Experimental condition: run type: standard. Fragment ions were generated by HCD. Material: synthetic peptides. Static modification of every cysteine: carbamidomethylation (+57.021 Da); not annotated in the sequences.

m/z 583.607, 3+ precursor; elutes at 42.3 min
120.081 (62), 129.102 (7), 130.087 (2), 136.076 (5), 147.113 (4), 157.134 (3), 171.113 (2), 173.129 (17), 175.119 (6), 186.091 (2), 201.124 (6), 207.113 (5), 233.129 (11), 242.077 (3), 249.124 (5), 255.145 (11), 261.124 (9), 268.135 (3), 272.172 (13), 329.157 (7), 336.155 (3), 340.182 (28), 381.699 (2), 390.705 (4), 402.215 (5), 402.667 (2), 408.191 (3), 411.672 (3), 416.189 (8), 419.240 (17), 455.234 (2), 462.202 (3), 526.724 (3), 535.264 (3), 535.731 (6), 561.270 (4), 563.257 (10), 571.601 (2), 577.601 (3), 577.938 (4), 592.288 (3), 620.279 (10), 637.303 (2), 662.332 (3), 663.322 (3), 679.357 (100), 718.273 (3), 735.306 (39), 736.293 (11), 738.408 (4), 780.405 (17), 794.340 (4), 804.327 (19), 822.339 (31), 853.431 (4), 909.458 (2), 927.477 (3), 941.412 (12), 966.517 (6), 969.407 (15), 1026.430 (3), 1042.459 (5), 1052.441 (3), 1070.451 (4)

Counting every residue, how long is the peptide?
Its length is 15 residues.

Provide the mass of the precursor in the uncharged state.
1747.799 Da, the result of (m/z minus 1.00728) times 3.

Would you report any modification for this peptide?
No, there is none to report.

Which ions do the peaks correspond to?
175.119 = y1; 272.172 = y2; 419.240 = y3; 679.357 = y5; 340.182 = y5++; 780.405 = y6; 390.705 = y6++; 927.477 = y7; 329.157 = b3; 416.189 = b4; 563.257 = b5; 620.279 = b6; 735.306 = b7; 822.339 = b8; 411.672 = b8++; 969.407 = b9; 1070.451 = b10; 535.731 = b10++; 255.145 = y2-NH3; 402.215 = y3-NH3; 662.332 = y5-NH3; 381.699 = y6-H2O++; 909.458 = y7-H2O; 455.234 = y7-H2O++; 718.273 = b7-NH3; 804.327 = b8-H2O; 402.667 = b8-H2O++; 1052.441 = b10-H2O; 526.724 = b10-H2O++; 535.264 = a5; 592.288 = a6; 794.340 = a8; 941.412 = a9; 1042.459 = a10; 577.601 = p-H2O+++; 233.129 = internal PY-CO; 249.124 = internal FT; 261.124 = internal PY; 336.155 = internal SFT; 408.191 = internal PYF; 120.081 = immonium F; 136.076 = immonium Y; 577.938 = p-H2O+++ isotope

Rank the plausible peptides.
RGDSFGDSFTPYFPR [very strong]

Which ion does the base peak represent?
The ion at m/z 679.357 is y5, corresponding to the last 5 residues (PYFPR), charge 1+.

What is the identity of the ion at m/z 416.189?
m/z 416.189 is due to b4, that is, the first 4 residues (RGDS), charge 1+.

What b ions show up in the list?
b3, b4, b5, b6, b7, b8, b9 and b10.